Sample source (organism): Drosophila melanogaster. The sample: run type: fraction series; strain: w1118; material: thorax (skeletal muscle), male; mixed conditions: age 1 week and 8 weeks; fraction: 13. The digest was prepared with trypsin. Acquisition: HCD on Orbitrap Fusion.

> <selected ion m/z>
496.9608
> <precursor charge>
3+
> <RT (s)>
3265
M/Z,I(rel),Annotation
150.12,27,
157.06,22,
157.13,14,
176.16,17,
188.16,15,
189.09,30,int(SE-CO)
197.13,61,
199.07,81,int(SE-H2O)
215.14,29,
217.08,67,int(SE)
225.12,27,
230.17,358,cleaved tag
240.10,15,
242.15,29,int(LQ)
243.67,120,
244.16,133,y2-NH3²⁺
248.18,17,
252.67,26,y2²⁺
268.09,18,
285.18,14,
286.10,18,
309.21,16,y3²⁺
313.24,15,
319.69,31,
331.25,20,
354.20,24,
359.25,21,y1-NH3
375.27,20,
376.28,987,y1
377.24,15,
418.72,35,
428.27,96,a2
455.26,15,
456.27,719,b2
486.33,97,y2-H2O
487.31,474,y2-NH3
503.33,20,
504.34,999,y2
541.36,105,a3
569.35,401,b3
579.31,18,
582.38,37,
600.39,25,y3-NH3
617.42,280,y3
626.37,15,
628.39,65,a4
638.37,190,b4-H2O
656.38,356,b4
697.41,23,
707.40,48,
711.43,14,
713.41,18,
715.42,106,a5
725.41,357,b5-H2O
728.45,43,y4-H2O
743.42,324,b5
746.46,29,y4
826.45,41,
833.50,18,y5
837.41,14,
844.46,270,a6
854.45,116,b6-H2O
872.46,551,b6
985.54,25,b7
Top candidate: [TMT6plex]-PELSSELQK[TMT6plex] (very strong)
PTMs: a TMT 6/10/11-plex tag on the N-terminus and a TMT 6/10/11-plex tag on K9
Cleavages seen: 7 of 8
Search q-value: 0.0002
Organism: Drosophila melanogaster
Order not fixed by the main ion series: P1-E2